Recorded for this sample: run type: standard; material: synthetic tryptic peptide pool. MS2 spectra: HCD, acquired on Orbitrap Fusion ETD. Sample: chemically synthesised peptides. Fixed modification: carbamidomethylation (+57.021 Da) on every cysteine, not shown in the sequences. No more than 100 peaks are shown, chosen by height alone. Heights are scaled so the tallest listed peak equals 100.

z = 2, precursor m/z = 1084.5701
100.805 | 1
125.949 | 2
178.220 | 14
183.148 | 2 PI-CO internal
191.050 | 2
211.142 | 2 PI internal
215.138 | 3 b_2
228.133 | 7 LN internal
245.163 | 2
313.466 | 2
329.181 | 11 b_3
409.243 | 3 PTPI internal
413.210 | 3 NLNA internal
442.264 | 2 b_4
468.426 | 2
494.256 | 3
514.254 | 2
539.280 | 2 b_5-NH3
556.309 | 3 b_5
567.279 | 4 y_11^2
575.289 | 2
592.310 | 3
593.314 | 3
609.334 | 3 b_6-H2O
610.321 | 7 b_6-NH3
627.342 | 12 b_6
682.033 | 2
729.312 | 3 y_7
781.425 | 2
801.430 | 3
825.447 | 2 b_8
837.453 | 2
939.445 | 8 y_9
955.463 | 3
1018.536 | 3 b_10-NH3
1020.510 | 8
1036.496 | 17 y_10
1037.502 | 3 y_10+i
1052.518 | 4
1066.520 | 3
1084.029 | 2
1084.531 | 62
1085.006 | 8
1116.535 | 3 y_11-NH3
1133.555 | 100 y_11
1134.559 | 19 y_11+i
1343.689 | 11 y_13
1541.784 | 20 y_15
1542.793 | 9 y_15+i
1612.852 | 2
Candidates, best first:
* TLNLNAPTPIPPPITSHAGQE - firm, 99%
Mods: none; Molecular formula: C96H154N26O31; Calculated monoisotopic mass: 2167.1273 Da; Precursor mass error: -0.8 ppm; Share of listed intensity explained: 66%; Bonds covered: 10 of 20; Neutral mass: 2167.126 Da; Cleavage: one end was not made by the enzyme